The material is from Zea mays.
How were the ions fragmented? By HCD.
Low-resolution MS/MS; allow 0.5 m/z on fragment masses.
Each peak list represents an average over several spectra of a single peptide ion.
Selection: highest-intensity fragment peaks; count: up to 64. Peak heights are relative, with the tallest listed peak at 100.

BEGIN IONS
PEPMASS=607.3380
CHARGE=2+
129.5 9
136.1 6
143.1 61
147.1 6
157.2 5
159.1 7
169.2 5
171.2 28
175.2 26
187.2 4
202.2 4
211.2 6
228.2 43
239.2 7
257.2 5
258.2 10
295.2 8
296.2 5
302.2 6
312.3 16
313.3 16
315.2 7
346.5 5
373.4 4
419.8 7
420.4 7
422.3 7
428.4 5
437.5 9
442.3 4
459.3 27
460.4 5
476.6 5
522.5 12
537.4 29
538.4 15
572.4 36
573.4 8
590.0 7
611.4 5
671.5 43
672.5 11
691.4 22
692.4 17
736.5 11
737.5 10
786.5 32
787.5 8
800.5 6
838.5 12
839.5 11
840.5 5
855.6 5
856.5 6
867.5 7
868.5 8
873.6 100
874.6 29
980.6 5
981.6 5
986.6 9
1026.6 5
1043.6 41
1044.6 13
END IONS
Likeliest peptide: GLGLSDVLFHR [secure]
Elemental formula: C55H88N16O15
Monoisotopic mass: 1212.6615 Da
Cleavages seen: 9 of 10
Stretches of unproven order: G1-L2
Assigned peaks:
873.6  y7
143.1  a2
228.2  b3
671.5  y5
1043.6  y9
572.4  y4
786.5  y6
874.6  y7 M+1
171.2  b2
459.3  y3
175.2  y1
313.3  a4
312.3  y2
1044.6  y9 M+1
522.5  y9²⁺
672.5  y5 M+1
437.5  y7²⁺
986.6  y8
295.2  y2-NH3
787.5  y6 M+1
573.4  y4 M+1
211.2  b3-NH3
856.5  y7-NH3
428.4  b5
855.6  y7-H2O
157.2  y1-H2O
460.4  y3 M+1
1026.6  y9-NH3
442.3  y3-NH3